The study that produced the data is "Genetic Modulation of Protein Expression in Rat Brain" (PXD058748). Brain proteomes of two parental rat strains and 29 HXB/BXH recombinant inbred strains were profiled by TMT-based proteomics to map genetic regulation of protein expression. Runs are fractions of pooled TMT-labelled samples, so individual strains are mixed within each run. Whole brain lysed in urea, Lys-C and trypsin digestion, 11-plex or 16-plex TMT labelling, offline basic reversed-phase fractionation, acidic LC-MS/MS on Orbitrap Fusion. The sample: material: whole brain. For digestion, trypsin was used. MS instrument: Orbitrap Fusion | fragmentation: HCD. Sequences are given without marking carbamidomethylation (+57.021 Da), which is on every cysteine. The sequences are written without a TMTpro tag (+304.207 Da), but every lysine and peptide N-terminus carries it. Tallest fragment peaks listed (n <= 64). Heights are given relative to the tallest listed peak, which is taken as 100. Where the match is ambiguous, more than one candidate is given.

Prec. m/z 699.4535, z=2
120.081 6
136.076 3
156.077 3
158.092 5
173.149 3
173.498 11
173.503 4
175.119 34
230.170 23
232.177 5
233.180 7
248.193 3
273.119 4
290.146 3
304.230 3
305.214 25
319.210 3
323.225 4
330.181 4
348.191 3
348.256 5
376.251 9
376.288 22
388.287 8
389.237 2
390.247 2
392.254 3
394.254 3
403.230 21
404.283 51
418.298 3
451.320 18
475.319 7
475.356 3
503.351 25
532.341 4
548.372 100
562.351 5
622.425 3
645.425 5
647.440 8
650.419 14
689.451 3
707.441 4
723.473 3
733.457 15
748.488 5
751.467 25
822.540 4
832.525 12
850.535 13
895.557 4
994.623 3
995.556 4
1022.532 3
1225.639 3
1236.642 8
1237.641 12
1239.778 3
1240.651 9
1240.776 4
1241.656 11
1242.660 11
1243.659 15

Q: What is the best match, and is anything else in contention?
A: VVFTVPK, probability 99%

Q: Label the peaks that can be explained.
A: Imm-F = 120.081; intact tag = 305.214; internal VFT-H2O = 330.181; internal VFT = 348.191; a1 = 376.288; b1 = 404.283; y1 = 451.320; a2 = 475.356; b2 = 503.351; y2 = 548.372; a3 = 622.425; y3 = 647.440; b3 = 650.419; a4 = 723.473; b4-H2O = 733.457; y4 = 748.488; b4 = 751.467; a5 = 822.540; b5-H2O = 832.525; b5 = 850.535; y5 = 895.557; y6 = 994.623

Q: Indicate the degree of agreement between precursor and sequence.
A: From the calculated m/z, 699.4542, an error of -1.1 ppm follows.